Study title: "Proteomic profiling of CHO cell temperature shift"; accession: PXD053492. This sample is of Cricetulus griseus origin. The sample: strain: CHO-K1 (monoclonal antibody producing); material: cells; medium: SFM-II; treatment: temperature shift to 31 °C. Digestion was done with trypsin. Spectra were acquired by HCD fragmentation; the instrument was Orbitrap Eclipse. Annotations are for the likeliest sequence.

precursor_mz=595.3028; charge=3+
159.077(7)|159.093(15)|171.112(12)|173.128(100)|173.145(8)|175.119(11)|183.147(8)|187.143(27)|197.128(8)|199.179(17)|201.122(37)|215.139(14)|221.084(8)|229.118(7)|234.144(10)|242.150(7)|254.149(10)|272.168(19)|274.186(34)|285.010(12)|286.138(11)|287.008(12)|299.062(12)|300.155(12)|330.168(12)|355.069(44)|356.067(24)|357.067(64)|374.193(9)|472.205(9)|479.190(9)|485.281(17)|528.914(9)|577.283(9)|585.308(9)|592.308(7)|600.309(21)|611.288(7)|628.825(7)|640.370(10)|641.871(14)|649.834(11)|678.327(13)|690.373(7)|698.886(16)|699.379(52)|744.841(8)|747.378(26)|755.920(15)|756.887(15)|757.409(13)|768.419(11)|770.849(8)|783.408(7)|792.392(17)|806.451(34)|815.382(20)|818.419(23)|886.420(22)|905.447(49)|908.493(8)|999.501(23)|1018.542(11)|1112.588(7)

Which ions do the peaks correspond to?
- 173.128: a2
- 175.119: y1
- 201.122: b2
- 254.149: b3-H2O
- 274.186: y2
- 300.155: internal-LAD
- 577.283: y5
- 592.308: y11++
- 649.834: y12++
- 678.327: y6
- 756.887: y14++
- 792.392: y15++
- 815.382: y7
- 886.420: y8
- 999.501: y9
- 1112.588: y10

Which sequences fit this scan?
- SLADVDAILAHTMGDVR: 0.99
Likely interfering peptide: VGELLQQISAFDNVPR, 3+, precursor 595.99. Ions: b3 286.138, y4 485.281, y5 600.309, b6 640.370, y6 747.378, y7 818.419, y8 905.447